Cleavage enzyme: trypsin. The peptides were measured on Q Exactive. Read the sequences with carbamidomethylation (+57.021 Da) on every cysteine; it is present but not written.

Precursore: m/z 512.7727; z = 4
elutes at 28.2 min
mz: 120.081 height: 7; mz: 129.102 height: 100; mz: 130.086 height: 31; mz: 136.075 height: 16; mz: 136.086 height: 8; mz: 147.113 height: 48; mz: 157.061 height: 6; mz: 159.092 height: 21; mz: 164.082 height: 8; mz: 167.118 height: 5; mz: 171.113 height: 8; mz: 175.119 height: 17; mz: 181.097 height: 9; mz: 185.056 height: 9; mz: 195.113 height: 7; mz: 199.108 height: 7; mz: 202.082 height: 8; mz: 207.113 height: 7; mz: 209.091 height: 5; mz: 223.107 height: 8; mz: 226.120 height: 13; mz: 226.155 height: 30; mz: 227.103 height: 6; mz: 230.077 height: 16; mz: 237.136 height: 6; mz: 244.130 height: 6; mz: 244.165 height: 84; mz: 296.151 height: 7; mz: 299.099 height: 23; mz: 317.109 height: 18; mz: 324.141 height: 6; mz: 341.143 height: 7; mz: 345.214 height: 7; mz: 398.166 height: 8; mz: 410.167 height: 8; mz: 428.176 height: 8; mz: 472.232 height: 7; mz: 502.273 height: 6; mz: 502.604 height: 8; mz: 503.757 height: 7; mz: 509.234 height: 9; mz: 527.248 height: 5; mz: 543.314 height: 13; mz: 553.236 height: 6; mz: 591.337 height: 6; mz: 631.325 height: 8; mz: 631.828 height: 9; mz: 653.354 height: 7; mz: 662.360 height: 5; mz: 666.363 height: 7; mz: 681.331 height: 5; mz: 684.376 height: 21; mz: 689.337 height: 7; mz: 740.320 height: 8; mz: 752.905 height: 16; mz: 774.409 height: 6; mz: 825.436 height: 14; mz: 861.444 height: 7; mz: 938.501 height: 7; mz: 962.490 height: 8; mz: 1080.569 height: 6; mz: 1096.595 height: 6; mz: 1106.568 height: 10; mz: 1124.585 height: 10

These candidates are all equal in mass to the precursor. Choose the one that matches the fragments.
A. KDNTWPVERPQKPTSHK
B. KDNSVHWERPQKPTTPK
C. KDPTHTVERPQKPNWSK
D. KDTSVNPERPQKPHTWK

Option B: KDNSVHWERPQKPTTPK. Matched ions (b and y): 2 for A, 12 for B, 3 for C and 3 for D.

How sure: 0.99
What each peak is: 129.102 (y1-H2O+), 130.086 (y1-NH3+), 147.113 (y1+), 159.092 (imm. W), 223.107 (b4++), 226.120 (b2-H2O+), 226.155 (y2-H2O+), 227.103 (b2-NH3+), 244.130 (b2+), 244.165 (y2+), 299.099 (internal-DNS-H2O), 317.109 (internal-DNS), 341.143 (b3-NH3+), 345.214 (y3+), 428.176 (b4-NH3+), 472.232 (internal-WER), 502.273 (y12+++), 502.604 (y12+++ 13C), 527.248 (b5-NH3+), 543.314 (y5+), 591.337 (y10++), 681.331 (b6+), 684.376 (y11++), 689.337 (b11++), 752.905 (y12++)